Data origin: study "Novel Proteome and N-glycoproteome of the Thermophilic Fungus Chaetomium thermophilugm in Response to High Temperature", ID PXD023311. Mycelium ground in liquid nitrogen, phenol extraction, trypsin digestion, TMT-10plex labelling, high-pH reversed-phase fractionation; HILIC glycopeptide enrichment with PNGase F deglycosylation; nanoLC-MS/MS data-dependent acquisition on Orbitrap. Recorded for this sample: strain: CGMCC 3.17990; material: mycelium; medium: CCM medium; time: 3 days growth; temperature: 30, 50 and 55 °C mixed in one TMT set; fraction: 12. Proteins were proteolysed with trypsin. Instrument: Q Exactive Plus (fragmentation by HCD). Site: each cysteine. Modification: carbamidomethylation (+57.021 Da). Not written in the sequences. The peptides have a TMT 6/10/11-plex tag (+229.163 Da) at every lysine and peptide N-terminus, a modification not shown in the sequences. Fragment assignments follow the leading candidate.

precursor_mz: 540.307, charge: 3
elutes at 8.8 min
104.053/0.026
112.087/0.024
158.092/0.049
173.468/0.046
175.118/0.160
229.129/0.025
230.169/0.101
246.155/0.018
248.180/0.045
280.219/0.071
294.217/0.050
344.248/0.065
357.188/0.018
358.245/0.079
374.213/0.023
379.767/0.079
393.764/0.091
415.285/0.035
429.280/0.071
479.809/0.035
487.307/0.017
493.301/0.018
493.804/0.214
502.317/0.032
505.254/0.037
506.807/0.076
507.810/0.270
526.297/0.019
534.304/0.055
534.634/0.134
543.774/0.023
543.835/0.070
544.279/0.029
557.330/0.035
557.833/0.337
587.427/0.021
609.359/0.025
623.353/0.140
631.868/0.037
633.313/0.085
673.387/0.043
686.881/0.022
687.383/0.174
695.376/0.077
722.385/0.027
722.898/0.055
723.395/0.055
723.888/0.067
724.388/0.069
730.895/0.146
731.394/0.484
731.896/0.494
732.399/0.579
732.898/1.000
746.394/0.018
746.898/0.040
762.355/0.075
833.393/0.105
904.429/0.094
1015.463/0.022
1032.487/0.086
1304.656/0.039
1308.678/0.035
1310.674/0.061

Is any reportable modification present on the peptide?
None.

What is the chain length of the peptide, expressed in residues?
Residue count: 10.

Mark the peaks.
104.053 = Imm-M; 112.087 = Imm-R-NH3; 158.092 = y1-NH3; 175.118 = y1; 229.129 = y2-NH3; 230.169 = tag ion; 246.155 = y2; 294.217 = b1^2; 357.188 = y3-NH3; 358.245 = b2^2; 374.213 = y3; 393.764 = b3^2; 429.280 = b4^2; 493.804 = b5^2; 505.254 = y4; 534.304 = parent-H2O^3; 534.634 = parent-NH3^3; 557.833 = b6^2; 587.427 = b1; 623.353 = b7^2; 633.313 = y5; 687.383 = b8^2; 722.898 = b9^2; 723.395 = b9^2+i; 762.355 = y6; 833.393 = y7; 904.429 = y8; 1015.463 = y9-NH3; 1032.487 = y9

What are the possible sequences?
KQAAEQMQAR
Conf.: 99%

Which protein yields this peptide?
Translocation protein SEC62 (CTHT_0038490, G0S8L3, Chaetomium thermophilum), residues 67 to 76.

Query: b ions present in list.
b1, b2, b3, b4, b5, b6, b7, b8 and b9.

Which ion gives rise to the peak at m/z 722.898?
It is b9^2 at m/z 722.898: the first 9 residues (KQAAEQMQA), charge 2+.

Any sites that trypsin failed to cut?
Missed after K1; count 1.